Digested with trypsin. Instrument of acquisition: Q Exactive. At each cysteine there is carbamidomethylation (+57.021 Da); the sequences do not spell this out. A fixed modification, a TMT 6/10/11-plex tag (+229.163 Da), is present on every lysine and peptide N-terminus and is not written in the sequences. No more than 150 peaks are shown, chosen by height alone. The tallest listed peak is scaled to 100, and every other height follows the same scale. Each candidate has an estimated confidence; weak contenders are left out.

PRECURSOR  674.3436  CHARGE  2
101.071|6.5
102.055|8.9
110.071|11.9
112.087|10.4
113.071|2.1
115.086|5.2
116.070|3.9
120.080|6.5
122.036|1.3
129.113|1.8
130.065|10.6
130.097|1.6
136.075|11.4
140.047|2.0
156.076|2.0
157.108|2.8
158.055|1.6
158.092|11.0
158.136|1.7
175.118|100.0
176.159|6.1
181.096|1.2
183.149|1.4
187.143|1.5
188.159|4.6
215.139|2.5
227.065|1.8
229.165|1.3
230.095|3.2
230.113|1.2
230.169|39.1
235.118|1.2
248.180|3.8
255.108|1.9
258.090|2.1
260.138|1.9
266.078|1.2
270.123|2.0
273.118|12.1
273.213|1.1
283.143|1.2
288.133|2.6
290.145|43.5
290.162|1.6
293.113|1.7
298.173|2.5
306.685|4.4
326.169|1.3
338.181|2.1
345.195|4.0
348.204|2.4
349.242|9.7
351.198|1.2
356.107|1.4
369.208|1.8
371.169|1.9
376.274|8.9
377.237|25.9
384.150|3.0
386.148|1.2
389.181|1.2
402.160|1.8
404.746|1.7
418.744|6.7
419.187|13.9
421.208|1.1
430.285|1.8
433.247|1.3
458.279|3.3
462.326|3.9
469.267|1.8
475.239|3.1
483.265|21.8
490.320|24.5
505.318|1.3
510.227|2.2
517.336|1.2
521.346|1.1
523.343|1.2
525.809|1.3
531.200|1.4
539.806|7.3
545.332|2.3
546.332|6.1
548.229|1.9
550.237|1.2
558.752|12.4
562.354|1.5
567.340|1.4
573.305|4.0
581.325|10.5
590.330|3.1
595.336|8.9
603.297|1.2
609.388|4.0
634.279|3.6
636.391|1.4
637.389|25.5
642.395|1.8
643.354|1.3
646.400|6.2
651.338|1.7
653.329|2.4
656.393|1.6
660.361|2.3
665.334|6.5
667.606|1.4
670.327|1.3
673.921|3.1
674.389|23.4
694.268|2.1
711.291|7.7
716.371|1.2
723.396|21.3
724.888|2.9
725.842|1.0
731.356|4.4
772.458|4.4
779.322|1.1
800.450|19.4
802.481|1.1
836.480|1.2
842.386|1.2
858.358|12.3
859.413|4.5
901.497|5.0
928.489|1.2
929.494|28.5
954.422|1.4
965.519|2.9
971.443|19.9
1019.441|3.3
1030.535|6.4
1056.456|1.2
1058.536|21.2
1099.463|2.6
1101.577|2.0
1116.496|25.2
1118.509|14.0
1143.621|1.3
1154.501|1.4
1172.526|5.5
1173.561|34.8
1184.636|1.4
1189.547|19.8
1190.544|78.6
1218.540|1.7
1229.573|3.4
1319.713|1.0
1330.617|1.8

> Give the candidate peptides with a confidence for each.
FLFYEEDR (very high, 99%)

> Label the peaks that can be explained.
y1: 175.118
y2: 290.145
y3: 419.187
y4: 548.229
y5: 711.291
y6: 858.358
y7: 971.443
b1: 377.237
b2: 490.320
b3: 637.389
b4: 800.450
b5: 929.494
b6: 1058.536
b7: 1173.561
y1-H2O: 157.108
y1-NH3: 158.092
y2-NH3: 273.118
y3-NH3: 402.160
y4-NH3: 531.200
y5-NH3: 694.268
y7-NH3: 954.422
a1: 349.242
a2: 462.326
a3: 609.388
a4: 772.458
a5: 901.497
a6: 1030.535
prec-H2O++: 665.334
YE internal: 293.113
imm E: 102.055
imm R-NH3: 112.087
imm F: 120.080
imm R: 129.113
imm Y: 136.075
intact tag: 230.169

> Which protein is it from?
JmjC domain-containing protein (NEMVEDRAFT_v1g140820, A7T0T4), residues 66 to 73.

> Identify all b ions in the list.
b1, b2, b3, b4, b5, b6 and b7.